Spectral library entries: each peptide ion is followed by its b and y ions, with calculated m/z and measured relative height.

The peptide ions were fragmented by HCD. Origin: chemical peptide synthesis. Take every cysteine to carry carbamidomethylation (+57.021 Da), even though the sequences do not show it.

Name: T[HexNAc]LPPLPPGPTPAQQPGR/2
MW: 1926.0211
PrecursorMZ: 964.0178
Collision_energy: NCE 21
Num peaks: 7
329.19 20 y3
418.22 10 b2
601.82 140 y12(2+)
725.41 20 b5
755.41 999 y15(2+)
1202.63 140 y12
1509.82 20 y15

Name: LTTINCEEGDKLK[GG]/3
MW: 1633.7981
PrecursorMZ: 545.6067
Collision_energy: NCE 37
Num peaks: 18
215.14 759 b2
261.16 629 y1
309.18 60 y4(2+)
316.19 110 b3
374.24 519 y2
429.27 70 b4
502.33 430 y3
546.75 140 y8(2+)
617.36 629 y4
674.38 999 y5
703.34 50 b6
803.43 519 y6
932.47 240 y7
1018.45 20 b9
1092.50 330 y8
1206.54 210 y9
1261.57 20 b11
1319.63 10 y10

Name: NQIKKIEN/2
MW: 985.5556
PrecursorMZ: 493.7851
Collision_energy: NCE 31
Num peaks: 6
243.11 999 b2
356.19 220 b3
427.76 340 b7(2+)
503.28 390 y4
631.38 649 y5
744.46 889 y6

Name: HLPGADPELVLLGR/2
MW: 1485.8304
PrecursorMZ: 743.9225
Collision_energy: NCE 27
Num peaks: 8
251.15 829 b2
591.29 40 b6
618.85 210 y12(2+)
675.39 70 y13(2+)
896.56 230 y8
1011.58 20 y9
1139.64 20 y11
1236.69 999 y12

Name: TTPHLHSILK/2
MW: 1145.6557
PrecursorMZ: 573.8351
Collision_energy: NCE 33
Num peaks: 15
147.11 310 y1
203.10 150 b2
260.20 170 y2
387.70 30 b7(2+)
424.26 300 y7(2+)
444.24 20 b8(2+)
460.31 80 y4
472.79 999 y8(2+)
523.31 40 y9(2+)
550.30 30 b5
597.37 170 y5
710.46 250 y6
774.39 40 b7
847.51 140 y7
944.57 350 y8

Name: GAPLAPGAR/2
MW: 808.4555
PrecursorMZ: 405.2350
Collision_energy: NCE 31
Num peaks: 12
129.07 40 b2
175.12 80 y1
200.62 30 y4(2+)
226.12 80 b3
303.18 20 y3
339.20 30 b4
341.21 609 y7(2+)
400.23 799 y4
410.24 20 b5
471.27 999 y5
584.35 509 y6
681.40 220 y7

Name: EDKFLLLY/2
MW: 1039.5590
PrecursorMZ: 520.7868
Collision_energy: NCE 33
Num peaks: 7
182.08 999 y1
295.17 440 y2
373.17 70 b3
520.24 310 b4
633.32 220 b5
746.41 450 b6
859.49 100 b7

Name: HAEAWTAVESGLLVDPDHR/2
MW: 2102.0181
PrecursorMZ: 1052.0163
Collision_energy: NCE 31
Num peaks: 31
175.12 160 y1
209.10 370 b2
312.18 919 y2
338.15 160 b3
409.18 240 b4
524.26 999 y4
595.26 180 b5
639.28 130 y5
696.31 110 b6
738.35 70 y6
767.35 160 b7
851.44 70 y7
866.42 180 b8
964.52 40 y8
995.46 120 b9
1021.54 110 y9
1082.49 70 b10
1108.57 160 y10
1139.51 40 b11
1237.62 210 y11
1252.60 80 b12
1336.69 150 y12
1365.68 60 b13
1407.72 190 y13
1464.75 60 b14
1508.77 260 y14
1579.78 200 b15
1676.83 40 b16
1694.85 140 y15
1791.85 70 b17
1894.93 100 y17

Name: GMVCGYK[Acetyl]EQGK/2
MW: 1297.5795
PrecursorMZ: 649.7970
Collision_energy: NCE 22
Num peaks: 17
147.11 330 y1
189.07 230 b2
204.13 70 y2
288.14 300 b3
332.19 290 y3
448.17 120 b4
461.24 120 y4
506.23 839 y8(2+)
555.77 999 y9(2+)
621.29 380 y10(2+)
631.34 120 y5
794.40 110 y6
838.36 70 b7
851.43 689 y7
1011.46 719 y8
1095.46 90 b9
1110.52 120 y9

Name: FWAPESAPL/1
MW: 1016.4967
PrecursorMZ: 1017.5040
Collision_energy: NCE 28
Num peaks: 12
229.15 370 y2
300.19 60 y3
334.15 190 b2
387.22 30 y4
405.19 260 b3
502.24 50 b4
613.32 999 y6
631.29 80 b5
684.36 200 y7
718.32 240 b6
789.36 799 b7
886.41 10 b8

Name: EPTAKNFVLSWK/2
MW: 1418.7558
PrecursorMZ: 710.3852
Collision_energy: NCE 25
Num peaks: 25
147.11 270 y1
227.10 50 b2
328.15 30 b3
333.19 370 y2
399.19 60 b4
420.22 480 y3
511.30 80 y8(2+)
527.28 40 b5
533.31 290 y4
544.29 20 b10(2+)
546.81 70 y9(2+)
597.34 370 y10(2+)
632.38 100 y5
641.33 20 b6
645.86 999 y11(2+)
779.45 130 y6
788.39 30 b7
887.46 40 b8
893.49 400 y7
1000.55 70 b9
1021.58 200 y8
1087.58 50 b10
1092.62 120 y9
1193.67 120 y10
1273.66 40 b11